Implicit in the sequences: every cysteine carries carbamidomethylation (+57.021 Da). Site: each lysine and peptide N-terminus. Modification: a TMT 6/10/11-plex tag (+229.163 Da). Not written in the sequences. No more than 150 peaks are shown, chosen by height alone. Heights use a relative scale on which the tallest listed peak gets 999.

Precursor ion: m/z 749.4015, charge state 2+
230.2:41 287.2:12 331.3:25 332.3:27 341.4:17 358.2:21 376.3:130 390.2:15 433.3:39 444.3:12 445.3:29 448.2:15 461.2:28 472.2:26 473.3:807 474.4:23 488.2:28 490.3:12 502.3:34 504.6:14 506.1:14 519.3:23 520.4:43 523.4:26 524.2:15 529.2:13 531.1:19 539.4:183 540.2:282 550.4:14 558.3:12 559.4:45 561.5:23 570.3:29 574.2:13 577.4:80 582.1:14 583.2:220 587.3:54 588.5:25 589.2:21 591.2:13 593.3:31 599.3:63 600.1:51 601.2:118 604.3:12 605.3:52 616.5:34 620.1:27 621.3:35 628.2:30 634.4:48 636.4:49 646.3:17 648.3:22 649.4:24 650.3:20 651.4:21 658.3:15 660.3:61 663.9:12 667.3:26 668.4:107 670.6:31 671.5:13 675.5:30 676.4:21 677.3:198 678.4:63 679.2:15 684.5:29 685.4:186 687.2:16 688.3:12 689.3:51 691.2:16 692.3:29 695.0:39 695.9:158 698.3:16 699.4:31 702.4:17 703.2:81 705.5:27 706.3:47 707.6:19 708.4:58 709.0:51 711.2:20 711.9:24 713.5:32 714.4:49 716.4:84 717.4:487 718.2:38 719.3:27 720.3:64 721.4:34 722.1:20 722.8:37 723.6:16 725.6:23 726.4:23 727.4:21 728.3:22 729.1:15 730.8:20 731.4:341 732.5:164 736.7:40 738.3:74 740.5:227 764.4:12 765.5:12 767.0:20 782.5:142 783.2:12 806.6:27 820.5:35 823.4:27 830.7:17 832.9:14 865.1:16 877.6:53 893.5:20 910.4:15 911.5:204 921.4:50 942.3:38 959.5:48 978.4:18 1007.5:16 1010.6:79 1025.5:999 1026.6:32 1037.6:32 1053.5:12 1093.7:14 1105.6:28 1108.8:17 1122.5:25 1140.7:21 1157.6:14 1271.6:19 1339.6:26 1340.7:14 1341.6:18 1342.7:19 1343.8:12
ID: QSSQYSDPK
Probability correct: 0.98
Molecular formula: C59[13C]8H106N14[15N]2O22
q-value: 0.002
From protein: Katanin p60 ATPase-containing subunit A1 (KATNA1, O75449)
Protein positions: 116-124
Species: Homo sapiens
Measured neutral mass: 1496.788 Da
Order not shown by the fragments: S3-Q4
Peak identities:
y1: 376.3
b2: 445.3
y2: 473.3
y2 isotope: 474.4
y3: 588.5
b4: 660.3
y4: 675.5
precursor-H2O++: 740.5
y5-H2O: 820.5
b5: 823.4
b6-NH3: 893.5
b7: 1025.5
b7 isotope: 1026.6
b8-NH3: 1105.6
y8: 1140.7

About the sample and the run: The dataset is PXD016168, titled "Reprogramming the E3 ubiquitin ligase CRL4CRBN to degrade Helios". The sample analysed here came from Homo sapiens. Sample conditions: run type: fraction series; strain: Jurkat; material: cells; health: T-cell acute lymphoblastic leukemia cell line; time: 4 hours; tmt channels: vehicle (DMSO) x3, ALV1 1 µM, ALV2 1 µM; fraction: 15. The protease used was trypsin. The fragmentation method was CID, and the measurements were made on Orbitrap Fusion Lumos. Fragments were measured at unit resolution, so match them within 0.5 m/z.